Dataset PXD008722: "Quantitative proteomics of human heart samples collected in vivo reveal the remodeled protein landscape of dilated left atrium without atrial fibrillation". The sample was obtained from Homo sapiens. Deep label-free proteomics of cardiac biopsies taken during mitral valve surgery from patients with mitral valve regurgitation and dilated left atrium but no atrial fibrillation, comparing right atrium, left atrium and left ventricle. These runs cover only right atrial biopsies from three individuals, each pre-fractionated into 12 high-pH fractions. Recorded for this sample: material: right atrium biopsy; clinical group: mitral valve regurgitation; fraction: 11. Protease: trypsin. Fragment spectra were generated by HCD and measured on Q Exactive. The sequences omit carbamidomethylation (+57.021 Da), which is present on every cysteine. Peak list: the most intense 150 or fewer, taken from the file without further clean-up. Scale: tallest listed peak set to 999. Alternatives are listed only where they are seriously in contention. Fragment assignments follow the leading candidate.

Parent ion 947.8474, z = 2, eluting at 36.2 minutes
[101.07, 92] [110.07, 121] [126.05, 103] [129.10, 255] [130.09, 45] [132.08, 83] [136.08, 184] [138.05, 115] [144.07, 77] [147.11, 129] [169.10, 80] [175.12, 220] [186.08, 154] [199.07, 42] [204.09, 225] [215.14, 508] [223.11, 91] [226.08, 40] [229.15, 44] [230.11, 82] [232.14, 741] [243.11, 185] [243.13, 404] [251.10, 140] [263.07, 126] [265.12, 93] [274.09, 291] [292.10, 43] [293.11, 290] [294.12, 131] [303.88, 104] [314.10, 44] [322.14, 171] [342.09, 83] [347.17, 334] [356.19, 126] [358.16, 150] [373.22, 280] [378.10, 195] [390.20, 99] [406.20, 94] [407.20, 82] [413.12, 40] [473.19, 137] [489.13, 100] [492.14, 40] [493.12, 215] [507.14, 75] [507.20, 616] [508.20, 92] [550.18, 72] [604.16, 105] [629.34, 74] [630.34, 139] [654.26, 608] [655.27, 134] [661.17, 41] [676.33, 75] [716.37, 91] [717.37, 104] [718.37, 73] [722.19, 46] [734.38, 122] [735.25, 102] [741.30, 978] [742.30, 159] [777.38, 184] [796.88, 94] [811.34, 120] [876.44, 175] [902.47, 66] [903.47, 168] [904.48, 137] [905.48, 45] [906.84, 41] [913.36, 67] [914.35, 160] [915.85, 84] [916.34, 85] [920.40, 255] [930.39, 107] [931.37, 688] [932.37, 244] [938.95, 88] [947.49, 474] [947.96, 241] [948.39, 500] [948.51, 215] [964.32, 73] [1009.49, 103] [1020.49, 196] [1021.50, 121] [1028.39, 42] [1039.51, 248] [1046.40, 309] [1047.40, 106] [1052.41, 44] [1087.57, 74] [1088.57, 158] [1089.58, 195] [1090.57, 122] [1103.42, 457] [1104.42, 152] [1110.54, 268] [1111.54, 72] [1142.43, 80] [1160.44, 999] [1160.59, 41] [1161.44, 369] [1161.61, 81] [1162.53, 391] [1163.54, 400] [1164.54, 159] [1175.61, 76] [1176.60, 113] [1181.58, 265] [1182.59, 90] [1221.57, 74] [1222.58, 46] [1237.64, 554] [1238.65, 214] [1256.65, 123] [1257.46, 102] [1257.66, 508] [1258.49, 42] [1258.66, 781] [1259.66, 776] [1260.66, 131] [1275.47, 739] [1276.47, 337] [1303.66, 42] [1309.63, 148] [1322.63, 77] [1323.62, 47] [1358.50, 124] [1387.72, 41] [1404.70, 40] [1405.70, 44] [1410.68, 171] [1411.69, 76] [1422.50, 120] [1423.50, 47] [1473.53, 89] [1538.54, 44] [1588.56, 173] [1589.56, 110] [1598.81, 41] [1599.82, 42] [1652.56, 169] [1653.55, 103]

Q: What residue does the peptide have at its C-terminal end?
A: That is arginine (R).

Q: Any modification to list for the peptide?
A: Yes, record oxidation on M5 and oxidation to kynurenine on W10.

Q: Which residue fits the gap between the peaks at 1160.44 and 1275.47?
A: That is a gap of 115.03, so it matches aspartate (D) (residue mass 115.03).

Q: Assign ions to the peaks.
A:
- 175.12: y1
- 232.14: y2
- 347.17: y3
- 507.20: y4
- 654.26: y5
- 741.30: y6
- 931.37: y7
- 1046.40: y8
- 1103.42: y9
- 1160.44: y10
- 1275.47: y11
- 1422.50: y12
- 1652.56: y14
- 243.13: b2
- 358.16: b3
- 473.19: b4
- 735.25: b6
- 964.32: b9
- 913.36: y7-H2O
- 914.35: y7-NH3
- 1028.39: y8-H2O
- 1142.43: y10-H2O
- 1257.46: y11-H2O
- 1358.50: y12-CH4SO
- 1473.53: y13-CH4SO
- 1588.56: y14-CH4SO
- 215.14: a2
- 915.85: prec-CH4SO++
- 263.07: internal DM(ox)
- 378.10: internal DDM(ox)
- 493.12: internal DDM(ox)D
- 507.14: internal EDDM(ox)
- 508.20: y4 isotope
- 655.27: y5 isotope
- 742.30: y6 isotope
- 916.34: prec-CH4SO++ isotope
- 932.37: y7 isotope
- 1047.40: y8 isotope
- 1104.42: y9 isotope
- 1161.44: y10 isotope
- 1276.47: y11 isotope
- 1423.50: y12 isotope
- 1589.56: y14-CH4SO isotope
- 1653.55: y14 isotope

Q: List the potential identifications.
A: {"IEDDM(ox)DGGDW(kyn)SFCDGR": "90%"}

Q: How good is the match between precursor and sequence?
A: By calculation the m/z is 947.8464, which means an error of +1.1 ppm.

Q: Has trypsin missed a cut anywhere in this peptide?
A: Zero missed sites.

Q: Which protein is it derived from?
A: Integrin alpha-6 (ITGA6, P23229), residues 163 to 178.

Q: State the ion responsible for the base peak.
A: m/z 1160.44 is y10: the last 10 residues (GGDWSFCDGR), charge 1+.